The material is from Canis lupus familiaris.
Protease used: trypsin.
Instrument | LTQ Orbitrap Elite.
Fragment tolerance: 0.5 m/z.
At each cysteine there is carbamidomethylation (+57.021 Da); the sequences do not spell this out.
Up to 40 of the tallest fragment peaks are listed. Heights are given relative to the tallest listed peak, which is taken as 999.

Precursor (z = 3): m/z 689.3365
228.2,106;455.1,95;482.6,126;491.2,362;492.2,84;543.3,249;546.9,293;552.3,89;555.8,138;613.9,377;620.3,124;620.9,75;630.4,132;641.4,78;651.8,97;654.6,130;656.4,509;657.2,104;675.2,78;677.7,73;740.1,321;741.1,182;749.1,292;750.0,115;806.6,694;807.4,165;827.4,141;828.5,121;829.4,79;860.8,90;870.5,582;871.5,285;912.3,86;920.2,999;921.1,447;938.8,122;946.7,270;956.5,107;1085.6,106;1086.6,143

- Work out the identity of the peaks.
  543.3 y4+ | 491.2 y8++ | 555.8 y9++ | 749.1 y12++ | 806.6 y13++ | 870.5 y14++ | 920.2 y15++ | 613.9 y15+++ | 656.4 y16+++ | 228.2 b2+ | 956.5 b8+ | 1085.6 b9+ | 946.7 b16++ | 546.9 y9-H2O++ | 740.1 y12-H2O++ | 552.3 b5-H2O+ | 620.3 y10++ or b11++ | 827.4 y6+ or b7+

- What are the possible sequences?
  VKVKDQEEEGPHFCAHR
Chance of being right: 0.99

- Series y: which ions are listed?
  y4, y8, y9, y12, y13, y14, y15 and y16.

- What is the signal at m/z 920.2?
  Assignment for m/z 920.2: y15++, i.e. the last 15 residues (VKDQEEEGPHFCAHR), charge 2+.